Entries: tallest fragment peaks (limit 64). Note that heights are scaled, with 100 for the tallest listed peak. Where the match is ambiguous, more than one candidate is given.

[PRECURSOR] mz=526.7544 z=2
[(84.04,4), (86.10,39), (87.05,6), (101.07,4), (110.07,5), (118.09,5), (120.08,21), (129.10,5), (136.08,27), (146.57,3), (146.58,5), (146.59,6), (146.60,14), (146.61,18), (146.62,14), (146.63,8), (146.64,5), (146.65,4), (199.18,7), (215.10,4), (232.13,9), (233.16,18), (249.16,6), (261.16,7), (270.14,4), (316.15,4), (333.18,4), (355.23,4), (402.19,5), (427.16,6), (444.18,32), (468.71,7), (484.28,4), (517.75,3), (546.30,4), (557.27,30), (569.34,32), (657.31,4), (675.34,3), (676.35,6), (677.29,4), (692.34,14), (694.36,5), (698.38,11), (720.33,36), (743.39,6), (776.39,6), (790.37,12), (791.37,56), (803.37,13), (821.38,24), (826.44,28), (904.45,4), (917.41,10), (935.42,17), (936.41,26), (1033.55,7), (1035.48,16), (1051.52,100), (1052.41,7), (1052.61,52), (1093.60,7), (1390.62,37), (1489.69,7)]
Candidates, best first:
#1 RGDDLYTNV (99%)
PTMs: none; Theoretical neutral mass: 1051.4934 Da; Share of listed intensity explained: 32%; Cleavages seen: 5 of 8; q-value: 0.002; Source protein: DnaJ homolog subfamily B member 11 (DNAJB11, Q9UBS4); Precursor neutral mass: 1051.494 Da
Fragment matches: 118.09 [y1], 232.13 [y2], 333.18 [y3], 444.18 [b4], 557.27 [b5], 720.33 [b6], 821.38 [b7], 935.42 [b8], 215.10 [y2-NH3], 316.15 [y3-NH3], 427.16 [b4-NH3], 803.37 [b7-H2O], 402.19 [b7-H2O++], 917.41 [b8-H2O], 692.34 [a6], 517.75 [p-H2O++], 86.10 [Imm-L/I], 87.05 [Imm-N], 136.08 [Imm-Y]
Probable co-eluting peptide: LLQEPPRTV, charge 2, m/z 526.81; its peaks: 355.23 [b3], 484.28 [b4], 569.34 [y5], 698.38 [y6], 826.44 [y7]

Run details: Species sampled: Homo sapiens. Experimental condition: run type: fraction series; strain: SK-N-MC expressing HLA-A*02:01; material: cells; health: Ewing sarcoma; treatment: untreated; extract: HLA class I peptides (bb7.2 immunoprecipitation); fraction: 5. Prep note: protease digestion skipped. Analysis was carried out on Orbitrap Fusion.